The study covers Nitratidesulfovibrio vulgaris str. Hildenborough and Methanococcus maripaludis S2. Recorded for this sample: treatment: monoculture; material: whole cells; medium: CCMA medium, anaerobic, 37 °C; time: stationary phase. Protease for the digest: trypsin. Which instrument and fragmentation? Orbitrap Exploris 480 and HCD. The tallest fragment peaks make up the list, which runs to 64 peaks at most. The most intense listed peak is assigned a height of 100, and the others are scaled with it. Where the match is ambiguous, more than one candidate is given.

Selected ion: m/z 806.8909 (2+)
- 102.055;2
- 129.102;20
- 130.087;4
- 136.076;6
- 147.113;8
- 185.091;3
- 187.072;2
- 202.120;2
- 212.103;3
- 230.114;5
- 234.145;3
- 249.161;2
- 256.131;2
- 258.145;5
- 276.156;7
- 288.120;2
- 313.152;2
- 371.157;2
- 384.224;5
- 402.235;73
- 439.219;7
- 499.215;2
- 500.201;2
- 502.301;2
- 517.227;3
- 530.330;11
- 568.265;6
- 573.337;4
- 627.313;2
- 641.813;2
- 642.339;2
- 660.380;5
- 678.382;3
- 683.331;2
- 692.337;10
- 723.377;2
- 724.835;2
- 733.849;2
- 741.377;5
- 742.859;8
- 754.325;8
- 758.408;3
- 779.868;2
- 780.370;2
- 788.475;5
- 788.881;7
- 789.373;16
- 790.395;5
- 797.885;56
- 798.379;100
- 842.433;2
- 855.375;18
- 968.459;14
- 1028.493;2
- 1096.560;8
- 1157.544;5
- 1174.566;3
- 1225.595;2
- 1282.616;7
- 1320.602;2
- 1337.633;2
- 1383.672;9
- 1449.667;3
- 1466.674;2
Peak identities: immonium E (102.055), y1-H2O (129.102), y1-NH3 (130.087), immonium Y (136.076), y1 (147.113), internal-GE (187.072), a2 (202.120), b2-H2O (212.103), b2 (230.114), y2-H2O (258.145), y2 (276.156), internal-TGE (288.120), b3-H2O (313.152), b4-NH3 (371.157), y3 (439.219), b5-H2O (499.215), b5-NH3 (500.201), b5 (517.227), y4 (568.265), b6-H2O (627.313), y11 2+ (641.813), y12-H2O 2+ (683.331), y12 2+ (692.337), b13-H2O 2+ (724.835), b13 2+ (733.849), b7-NH3 (741.377), y13 2+ (742.859), y6 (754.325), b7 (758.408), parent-H2O 2+ (797.885), parent-NH3 2+ (798.379), b8-NH3 (842.433), y7 (855.375), y8 (968.459), b10-NH3 (1028.493), y9 (1096.560), b11-NH3 (1157.544), b11 (1174.566), y10 (1225.595), y11 (1282.616), b12-NH3 (1320.602), b12 (1337.633), y12 (1383.672), b13-NH3 (1449.667), b13 (1466.674)
What it could be:
#1 QTTGEKITGEEYEK (0.99)
PTMs: none | Molecular formula: C68H109N17O28 | Monoisotopic mass: 1611.7628 Da | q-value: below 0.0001 | Protein: CBS domain-containing protein (ehaS, Q6LX86) | Residues: 156-169 | Organism: Methanococcus maripaludis | Order not fixed by the main ion series: G9-E10